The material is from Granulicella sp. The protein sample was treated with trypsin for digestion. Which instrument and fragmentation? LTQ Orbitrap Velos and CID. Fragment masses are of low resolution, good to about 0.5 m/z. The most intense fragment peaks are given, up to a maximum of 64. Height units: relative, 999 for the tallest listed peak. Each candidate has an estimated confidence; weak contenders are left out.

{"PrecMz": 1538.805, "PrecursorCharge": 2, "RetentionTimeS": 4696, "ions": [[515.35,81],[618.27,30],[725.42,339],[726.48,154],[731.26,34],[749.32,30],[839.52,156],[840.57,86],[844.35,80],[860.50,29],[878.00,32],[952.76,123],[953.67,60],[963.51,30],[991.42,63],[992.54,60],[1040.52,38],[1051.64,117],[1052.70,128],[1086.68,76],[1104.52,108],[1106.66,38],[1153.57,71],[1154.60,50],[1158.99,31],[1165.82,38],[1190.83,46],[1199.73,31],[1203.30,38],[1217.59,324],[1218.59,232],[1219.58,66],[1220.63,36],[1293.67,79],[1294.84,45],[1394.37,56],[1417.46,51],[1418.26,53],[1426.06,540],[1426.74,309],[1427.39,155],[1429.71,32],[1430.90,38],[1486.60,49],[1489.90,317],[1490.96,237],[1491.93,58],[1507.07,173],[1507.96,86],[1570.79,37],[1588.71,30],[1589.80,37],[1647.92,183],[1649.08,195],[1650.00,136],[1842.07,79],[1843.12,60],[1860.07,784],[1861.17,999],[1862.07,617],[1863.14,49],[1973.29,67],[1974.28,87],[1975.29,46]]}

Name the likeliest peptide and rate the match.
1. ILPEEDM[Oxidation]PYLPDGTPVEIVLNPLGVPSR	very high, 99%

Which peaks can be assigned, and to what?
515.35  y5
725.42  y7
726.48  y7 isotope
839.52  y8
840.57  y8 isotope
844.35  b7
952.76  y9
953.67  y9 isotope
1051.64  y10
1104.52  b9
1190.83  y22++
1199.73  b10-H2O
1217.59  b10
1218.59  b10 isotope
1293.67  y12
1294.84  y12 isotope
1426.06  y26++
1429.71  b12
1486.60  b13
1489.90  y14
1490.96  y14 isotope
1647.92  y16
1649.08  y16 isotope
1842.07  y18-H2O
1843.12  y18-H2O isotope
1860.07  y18
1861.17  y18 isotope

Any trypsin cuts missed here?
No, none.

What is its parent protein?
DNA-directed RNA polymerase subunit beta (rpoB, A0A7W8E3P8, Granulicella aggregans), residues 1214 to 1241; it is shared, with other genes numbering 1.

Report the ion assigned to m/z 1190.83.
Peak at m/z 1190.83, assigned y22++: the last 22 residues (MPYLPDGTPVEIVLNPLGVPSR), charge 2+.